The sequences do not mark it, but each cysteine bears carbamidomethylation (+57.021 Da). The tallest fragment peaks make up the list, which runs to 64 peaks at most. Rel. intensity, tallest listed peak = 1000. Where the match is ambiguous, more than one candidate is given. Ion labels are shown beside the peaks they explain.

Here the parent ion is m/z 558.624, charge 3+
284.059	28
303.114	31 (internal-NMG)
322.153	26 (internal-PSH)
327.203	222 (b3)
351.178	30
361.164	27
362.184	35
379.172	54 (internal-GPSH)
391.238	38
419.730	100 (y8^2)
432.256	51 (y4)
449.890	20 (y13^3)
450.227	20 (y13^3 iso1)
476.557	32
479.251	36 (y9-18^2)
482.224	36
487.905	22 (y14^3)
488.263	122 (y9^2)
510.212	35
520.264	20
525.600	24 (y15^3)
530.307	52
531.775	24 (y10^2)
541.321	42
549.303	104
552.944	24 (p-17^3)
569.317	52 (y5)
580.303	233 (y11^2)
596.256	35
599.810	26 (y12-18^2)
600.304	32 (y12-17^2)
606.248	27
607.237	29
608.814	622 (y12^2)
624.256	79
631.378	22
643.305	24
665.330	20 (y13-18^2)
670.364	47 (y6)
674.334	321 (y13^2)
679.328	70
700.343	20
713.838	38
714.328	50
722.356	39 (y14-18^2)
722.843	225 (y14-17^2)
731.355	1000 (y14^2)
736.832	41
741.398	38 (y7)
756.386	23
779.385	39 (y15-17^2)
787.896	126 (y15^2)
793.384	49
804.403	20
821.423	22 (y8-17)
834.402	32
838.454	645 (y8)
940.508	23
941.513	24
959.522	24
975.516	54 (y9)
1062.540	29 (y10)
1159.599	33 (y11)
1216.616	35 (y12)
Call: VINMGPSHPATHGTVR (very high)
Modifications: none | Elemental formula: C71H116N24O21S | Bond coverage: 12 of 15 | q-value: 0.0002 | Specificity: one end was not made by the enzyme | Residues the ladder does not order: G13-R16

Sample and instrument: The material is from Myxococcus xanthus DK 1622. Sample conditions: strain: DK1622 background; material: cells. Proteins were digested with trypsin. Acquisition details: instrument Orbitrap Exploris 480, fragmentation HCD.